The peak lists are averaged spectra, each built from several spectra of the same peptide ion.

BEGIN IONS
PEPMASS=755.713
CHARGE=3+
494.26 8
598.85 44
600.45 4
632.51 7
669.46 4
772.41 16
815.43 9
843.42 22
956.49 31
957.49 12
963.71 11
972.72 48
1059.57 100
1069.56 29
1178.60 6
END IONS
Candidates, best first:
- LAHGN[Deamidated]GEYLIHGTSAPDSVGLR: 90%
Modified residues: deamidation on N5
Elemental formula: C98H153N29O33
Theoretical neutral mass: 2264.1186 Da
From protein: Probable L,D-transpeptidase YnhG (ynhG, P76193)
Matched peaks: 494.26 [b5], 598.85 [y12++], 632.51 [b12++], 815.43 [a8], 843.42 [b8], 956.49 [b9], 957.49 [b9 iso1], 963.71 [y19-H2O++], 972.72 [y19++], 1059.57 [y11], 1069.56 [b10]

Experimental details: The origin of the sample is Escherichia coli. Fragmentation by HCD. Fragment masses are of low resolution, good to about 0.5 m/z.